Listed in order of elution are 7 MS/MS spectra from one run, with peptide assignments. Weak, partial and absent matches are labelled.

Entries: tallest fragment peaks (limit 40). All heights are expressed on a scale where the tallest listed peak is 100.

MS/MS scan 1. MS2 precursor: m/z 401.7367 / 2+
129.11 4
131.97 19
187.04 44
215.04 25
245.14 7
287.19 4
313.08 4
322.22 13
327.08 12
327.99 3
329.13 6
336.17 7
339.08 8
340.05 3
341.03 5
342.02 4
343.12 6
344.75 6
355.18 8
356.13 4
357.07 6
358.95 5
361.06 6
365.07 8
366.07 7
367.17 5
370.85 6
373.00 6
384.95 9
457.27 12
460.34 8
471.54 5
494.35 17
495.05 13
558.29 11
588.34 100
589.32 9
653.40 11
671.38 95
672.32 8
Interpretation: DVKGGTLI - fairly confident, 95%
Intensity explained: 67%; Order not fixed by the main ion series: D1-V2
Ions assigned:
- y1, 131.97
- y2, 245.14
- y5, 460.34
- y6, 588.34
- b2, 215.04
- b3, 343.12
- b5, 457.27
- b6, 558.29
- b7, 671.38
- b7-18, 653.40
- a2, 187.04
- y6 13C, 589.32
- b7 13C, 672.32

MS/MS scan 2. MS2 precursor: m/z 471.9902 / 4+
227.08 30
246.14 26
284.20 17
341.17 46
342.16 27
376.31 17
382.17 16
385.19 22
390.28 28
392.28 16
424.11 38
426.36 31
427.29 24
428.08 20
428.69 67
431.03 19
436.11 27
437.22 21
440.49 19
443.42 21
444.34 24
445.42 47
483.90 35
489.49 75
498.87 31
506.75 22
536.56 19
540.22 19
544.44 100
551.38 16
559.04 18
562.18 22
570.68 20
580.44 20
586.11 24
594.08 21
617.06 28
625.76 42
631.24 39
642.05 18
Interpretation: DYNKKILHASWHPFE - leaning, 80%
Ions assigned:
- y3, 392.28
- y9^2, 562.18
- b8^2, 506.75
- b10^2, 586.11

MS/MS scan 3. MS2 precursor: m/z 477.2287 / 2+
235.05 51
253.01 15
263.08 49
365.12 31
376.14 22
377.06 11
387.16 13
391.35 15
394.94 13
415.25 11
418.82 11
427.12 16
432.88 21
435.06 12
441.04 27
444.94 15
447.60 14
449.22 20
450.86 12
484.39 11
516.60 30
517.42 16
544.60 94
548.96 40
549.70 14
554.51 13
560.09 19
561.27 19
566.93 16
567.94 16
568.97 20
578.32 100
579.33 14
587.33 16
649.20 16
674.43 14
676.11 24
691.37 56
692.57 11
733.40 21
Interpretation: DFINSRMA - fairly confident, 95%
Intensity explained: 34%; Order not fixed by the main ion series: D1-F2, N4-R6, M7-A8
Ions assigned:
- y5, 578.32
- y6, 691.37
- b2, 263.08
- b3, 376.14
- b6, 733.40
- a2, 235.05
- y5 13C, 579.33
- y6 13C, 692.57

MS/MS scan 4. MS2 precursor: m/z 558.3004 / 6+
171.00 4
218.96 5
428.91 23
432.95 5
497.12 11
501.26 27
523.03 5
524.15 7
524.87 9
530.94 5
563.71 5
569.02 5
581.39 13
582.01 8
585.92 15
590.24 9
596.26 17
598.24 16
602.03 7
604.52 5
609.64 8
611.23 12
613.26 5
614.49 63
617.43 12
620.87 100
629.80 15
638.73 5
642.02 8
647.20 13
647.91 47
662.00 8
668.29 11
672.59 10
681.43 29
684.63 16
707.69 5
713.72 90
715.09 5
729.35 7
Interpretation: DMLKALGYDSIPTVVVAASRPERPFRYRH - fairly confident, 85%
Intensity explained: 31%; Order not fixed by the main ion series: D1-L6, Y8-I11, T13-V14, V15-H29
Ions assigned:
- y15^3, 614.49
- y17^3, 681.43
- y18^3, 713.72
- b6, 672.59
- b7, 729.35
- b11^2, 604.52
- y4-18, 613.26

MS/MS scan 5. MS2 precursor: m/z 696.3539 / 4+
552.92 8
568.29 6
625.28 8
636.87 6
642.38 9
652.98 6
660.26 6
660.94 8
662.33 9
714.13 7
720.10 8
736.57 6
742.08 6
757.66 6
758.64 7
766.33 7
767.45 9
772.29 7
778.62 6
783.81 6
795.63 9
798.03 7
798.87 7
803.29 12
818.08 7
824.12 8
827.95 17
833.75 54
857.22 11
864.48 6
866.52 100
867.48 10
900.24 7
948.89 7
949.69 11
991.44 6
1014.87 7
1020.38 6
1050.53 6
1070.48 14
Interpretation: DVVNAEQARIAEAAGAC(cam)AVMALERVPA - leaning, 75%; alternatively AKDEYEDKQKELEGVANPIMAKIY - doubtful, 10%
Different peptides fit this precursor.
Ions assigned under the best match:
- y24^3, 824.12
- y25^3, 857.22
- b14^2, 720.10
- b25^3, 866.52

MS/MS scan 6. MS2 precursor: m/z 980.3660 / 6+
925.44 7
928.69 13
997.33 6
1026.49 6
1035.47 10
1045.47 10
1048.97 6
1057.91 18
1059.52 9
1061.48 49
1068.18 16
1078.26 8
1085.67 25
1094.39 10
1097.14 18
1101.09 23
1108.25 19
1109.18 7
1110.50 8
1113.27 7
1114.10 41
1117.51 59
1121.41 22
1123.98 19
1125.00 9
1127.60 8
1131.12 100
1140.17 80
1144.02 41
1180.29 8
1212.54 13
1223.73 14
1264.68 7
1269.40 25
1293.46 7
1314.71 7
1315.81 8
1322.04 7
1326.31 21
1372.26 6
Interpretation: unassigned

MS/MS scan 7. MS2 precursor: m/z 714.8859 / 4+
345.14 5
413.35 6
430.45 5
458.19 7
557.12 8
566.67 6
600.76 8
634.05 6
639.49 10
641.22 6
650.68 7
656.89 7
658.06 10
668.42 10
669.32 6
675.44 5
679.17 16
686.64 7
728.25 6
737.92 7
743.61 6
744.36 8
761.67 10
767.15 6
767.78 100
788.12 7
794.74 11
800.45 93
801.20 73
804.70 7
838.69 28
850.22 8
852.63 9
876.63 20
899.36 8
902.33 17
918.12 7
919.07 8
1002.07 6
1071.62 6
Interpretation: DDNLVALLSLTDLMKNLHFPLASKTS - fairly confident, 90%
Intensity explained: 49%; Order not fixed by the main ion series: D1-N3, A6-L8, T11-H18, F19-S26
Ions assigned:
- y8, 850.22
- y16^2, 902.33
- y17^3, 639.49
- y18^2, 1002.07
- y18^3, 668.42
- y21^3, 767.78
- y22^3, 800.45
- b3, 345.14
- b4, 458.19
- b5, 557.12
- y21-18^3 or y21-17^3, 761.67
- y22-18^3 or y22-17^3, 794.74

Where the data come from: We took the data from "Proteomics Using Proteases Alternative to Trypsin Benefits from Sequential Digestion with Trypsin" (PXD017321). Organism(s): Schizosaccharomyces pombe OY26. Recorded with CID fragmentation (instrument: LTQ Orbitrap Elite). Fragment m/z values are accurate only to about 0.5.